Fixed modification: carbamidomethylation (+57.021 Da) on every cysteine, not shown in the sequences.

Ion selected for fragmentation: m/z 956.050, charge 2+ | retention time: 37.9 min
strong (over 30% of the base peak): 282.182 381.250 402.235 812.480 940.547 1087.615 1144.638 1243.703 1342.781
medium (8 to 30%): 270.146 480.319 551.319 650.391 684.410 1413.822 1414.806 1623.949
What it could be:
1. STVPIAVVGFPLGASLPSAK, 0.90
Mods: none
Chemical formula: C89H147N21O25
Calculated mass: 1910.0877 Da
Intensity explained: 95%
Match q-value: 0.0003
Source protein: Deoxyribose-phosphate aldolase (deoC, Q1D0G6)
Location: 61-80
Protein's organism: Myxococcus xanthus
Neutral mass: 1910.085 Da
Order not fixed by the main ion series: S1-V3, P4-I5, P11-L16, P17-K20
Matched peaks:
y10+	940.547
y12+	1144.638
y13+	1243.703
internal VPIA	381.250
y14+	1342.781
y4+	402.235
y17++	812.480
internal PIA	282.182
y11+	1087.615
internal PIAVV	480.319
y15+	1413.822
y17+	1623.949
b7-H2O+	650.391
b6-H2O+	551.319
b3-H2O+	270.146

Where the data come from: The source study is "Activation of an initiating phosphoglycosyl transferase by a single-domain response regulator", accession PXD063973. The sample material stems from Myxococcus xanthus DK 1622. Recorded for this sample: strain: DK1622 background; material: cells. The protease here was trypsin. The instrument was Orbitrap Exploris 480, and the fragmentation method was HCD.